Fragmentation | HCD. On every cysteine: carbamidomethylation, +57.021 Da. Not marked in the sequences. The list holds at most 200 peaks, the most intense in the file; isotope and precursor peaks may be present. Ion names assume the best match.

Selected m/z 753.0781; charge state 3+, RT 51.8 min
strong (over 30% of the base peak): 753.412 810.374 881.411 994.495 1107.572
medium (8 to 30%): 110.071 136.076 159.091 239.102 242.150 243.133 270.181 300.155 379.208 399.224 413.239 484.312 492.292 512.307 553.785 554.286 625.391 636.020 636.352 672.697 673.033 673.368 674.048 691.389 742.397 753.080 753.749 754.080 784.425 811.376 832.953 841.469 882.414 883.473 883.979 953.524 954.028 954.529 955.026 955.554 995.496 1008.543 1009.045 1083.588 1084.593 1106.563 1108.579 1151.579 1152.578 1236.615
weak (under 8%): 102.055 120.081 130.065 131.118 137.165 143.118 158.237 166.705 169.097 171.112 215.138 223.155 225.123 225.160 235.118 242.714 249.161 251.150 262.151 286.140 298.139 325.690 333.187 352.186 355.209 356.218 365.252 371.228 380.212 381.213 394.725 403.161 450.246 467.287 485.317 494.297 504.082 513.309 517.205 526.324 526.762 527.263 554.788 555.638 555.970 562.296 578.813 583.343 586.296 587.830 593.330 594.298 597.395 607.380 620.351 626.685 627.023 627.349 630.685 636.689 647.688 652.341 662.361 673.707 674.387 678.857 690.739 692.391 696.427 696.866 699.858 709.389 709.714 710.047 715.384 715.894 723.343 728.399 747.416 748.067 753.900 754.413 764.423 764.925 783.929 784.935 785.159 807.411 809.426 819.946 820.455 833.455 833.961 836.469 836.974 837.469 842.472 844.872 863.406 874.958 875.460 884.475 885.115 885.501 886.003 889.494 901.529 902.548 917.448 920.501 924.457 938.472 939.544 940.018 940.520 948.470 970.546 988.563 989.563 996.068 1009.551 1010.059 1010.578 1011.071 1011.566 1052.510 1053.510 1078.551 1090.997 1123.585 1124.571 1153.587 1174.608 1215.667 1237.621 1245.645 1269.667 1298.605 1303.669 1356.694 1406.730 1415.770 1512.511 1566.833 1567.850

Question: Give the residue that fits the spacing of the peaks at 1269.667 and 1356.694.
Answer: Gap 87.027: serine (S), residue mass 87.032.

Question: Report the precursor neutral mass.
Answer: 2256.212 Da, found by subtracting 1.00728 from the m/z and multiplying the difference by 3.

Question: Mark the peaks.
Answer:
239.102 y2
352.186 y3
586.296 y5
742.397 y6
841.469 y7
1083.588 y9
1269.667 y10
1356.694 y11
678.857 y11++
1566.833 y13
783.929 y13++
883.473 y15++
940.018 y16++
1008.543 y17++
672.697 y17+++
715.384 y18+++
242.150 b2
379.208 b3
492.292 b4
620.351 b5
691.389 b6
394.725 b7++
901.529 b8
988.563 b9
587.830 b10++
1303.669 b11
652.341 b11++
836.469 b14++
953.524 b16++
874.958 y15-NH3++
225.123 b2-NH3
970.546 b9-H2O
578.813 b10-H2O++
753.080 precursor+++
403.161 int(SWE)
450.246 int(HIQA)
102.055 imm E
110.071 imm H
136.076 imm Y
159.091 imm W
380.212 b3 isotope
673.033 y17+++ isotope
673.368 y17+++ 2nd isotope
673.707 y17+++ 3rd isotope
692.391 b6 isotope
753.412 precursor+++ isotope
753.749 precursor+++ 2nd isotope
754.080 precursor+++ 3rd isotope
784.425 y13++ isotope
836.974 b14++ isotope
837.469 b14++ 2nd isotope
842.472 y7 isotope
875.460 y15-NH3++ isotope
883.979 y15++ isotope
884.475 y15++ 2nd isotope
940.520 y16++ isotope
954.028 b16++ isotope
954.529 b16++ 2nd isotope
955.026 b16++ 3rd isotope
989.563 b9 isotope
1009.045 y17++ isotope
1009.551 y17++ 2nd isotope
1010.059 y17++ 3rd isotope
1084.593 y9 isotope

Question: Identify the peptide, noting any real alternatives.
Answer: LQHIQAPLSWELVRPHIYG (confidence 99%)